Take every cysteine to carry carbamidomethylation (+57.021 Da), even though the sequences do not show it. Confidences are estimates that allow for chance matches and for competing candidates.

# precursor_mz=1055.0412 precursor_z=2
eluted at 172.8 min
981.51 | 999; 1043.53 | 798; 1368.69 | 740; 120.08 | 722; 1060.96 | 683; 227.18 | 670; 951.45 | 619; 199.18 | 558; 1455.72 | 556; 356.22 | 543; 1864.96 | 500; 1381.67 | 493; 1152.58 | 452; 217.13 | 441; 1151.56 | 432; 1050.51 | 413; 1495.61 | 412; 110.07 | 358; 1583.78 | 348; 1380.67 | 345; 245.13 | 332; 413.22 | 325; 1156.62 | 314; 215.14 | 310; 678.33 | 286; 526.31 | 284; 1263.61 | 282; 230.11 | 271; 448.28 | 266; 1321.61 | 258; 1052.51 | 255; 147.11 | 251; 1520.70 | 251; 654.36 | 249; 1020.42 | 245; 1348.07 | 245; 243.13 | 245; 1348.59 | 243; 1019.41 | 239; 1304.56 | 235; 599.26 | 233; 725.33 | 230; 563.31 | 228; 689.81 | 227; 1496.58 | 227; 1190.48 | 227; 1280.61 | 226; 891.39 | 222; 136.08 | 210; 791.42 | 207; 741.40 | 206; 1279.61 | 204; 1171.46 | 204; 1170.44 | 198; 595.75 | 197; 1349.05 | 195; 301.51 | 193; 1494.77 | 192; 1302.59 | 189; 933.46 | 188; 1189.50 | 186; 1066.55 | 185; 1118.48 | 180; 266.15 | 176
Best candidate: FPPALQSPDIPWVEQQTR (probable)
PTMs: none
Monoisotopic mass: 2108.0691 Da
Precursor error: -0.6 ppm
Share of listed intensity explained: 34%
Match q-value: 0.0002
Protein's organism: Gallus gallus
Order not fixed by the main ion series: P3-A4, P8-D9, P11-R18
Labelled peaks: y8 1043.53, y9 1156.62, y11 1368.69, y12 1455.72, y13 1583.78, y16 1864.96, y17++ 981.51, b2 245.13, b4 413.22, b5 526.31, b6 654.36, b7 741.40, b10 1066.55, a2 217.13, int PPA 266.15, imm(F) 120.08

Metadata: Sample details: organism: Gallus gallus; fraction: high-pH fraction 7. The digest was prepared with trypsin. Fragmentation: HCD; instrument: Q Exactive.